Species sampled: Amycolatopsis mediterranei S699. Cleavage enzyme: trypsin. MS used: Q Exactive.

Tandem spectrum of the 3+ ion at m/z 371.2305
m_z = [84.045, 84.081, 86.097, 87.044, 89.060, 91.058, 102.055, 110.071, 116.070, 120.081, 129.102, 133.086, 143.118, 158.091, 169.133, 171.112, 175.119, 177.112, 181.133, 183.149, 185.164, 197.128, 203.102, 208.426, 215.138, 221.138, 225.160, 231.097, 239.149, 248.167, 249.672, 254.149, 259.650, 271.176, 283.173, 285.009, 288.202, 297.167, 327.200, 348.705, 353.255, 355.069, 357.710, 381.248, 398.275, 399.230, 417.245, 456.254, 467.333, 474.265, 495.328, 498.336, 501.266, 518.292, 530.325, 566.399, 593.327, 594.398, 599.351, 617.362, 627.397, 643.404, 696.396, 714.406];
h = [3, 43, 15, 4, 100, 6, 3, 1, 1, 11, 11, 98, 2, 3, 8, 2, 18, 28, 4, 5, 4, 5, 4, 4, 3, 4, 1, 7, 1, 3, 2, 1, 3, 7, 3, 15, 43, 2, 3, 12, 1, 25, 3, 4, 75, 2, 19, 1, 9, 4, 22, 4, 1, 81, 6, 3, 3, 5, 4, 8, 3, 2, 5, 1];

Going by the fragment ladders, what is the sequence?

The precursor ion (m/z 371.2305, charge 3+) has a neutral mass of 1110.670 Da.

y series, C-terminal residue first, counted from water plus a proton (19.018):
y1 175.119: +156.101 = R
y2 288.202: +113.083 = L/I
y3 417.245: +129.043 = E
y4 518.292: +101.047 = T
y5 617.362: +99.070 = V
y6 714.406: +97.044 = P
The whole peptide (MH+) lies 397.27 above the last y ion, matching a stretch that the mass alone does not identify

The b series goes from the N-terminus, and its starting value is a proton (1.007):
b 398.275: +397.268 = a stretch that the mass alone does not identify
b 495.328: +97.053 = P
b 594.398: +99.070 = V

Partial sequence: [397.268 Da]PVTELR. L is written for L/I.

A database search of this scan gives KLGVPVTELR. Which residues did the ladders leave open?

The gap of 397.268 is KLGV, calculated 397.269.
The peptide's calculated mass is 1110.676 Da.

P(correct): 90%
What each peak is: imm. E-H2O = 84.045, imm. K-NH3 = 84.081, imm. L/I = 86.097, imm. E = 102.055, LG-CO internal = 143.118, y1-NH3+ = 158.091, VP-CO internal = 169.133, LG internal = 171.112, y1+ = 175.119, VP internal = 197.128, TE-CO internal = 203.102, b2-NH3+ = 225.160, TE internal = 231.097, b5++ = 248.167, GVP internal = 254.149, y4++ = 259.650, y2-NH3+ = 271.176, y2+ = 288.202, y6-H2O++ = 348.705, y6++ = 357.710, b4-NH3+ = 381.248, b4+ = 398.275, y3-H2O+ = 399.230, y3+ = 417.245, a5+ = 467.333, b5+ = 495.328, y4-NH3+ = 501.266, y4+ = 518.292, a6+ = 566.399, b6+ = 594.398, y5-H2O+ = 599.351, y5+ = 617.362, y6-H2O+ = 696.396, y6+ = 714.406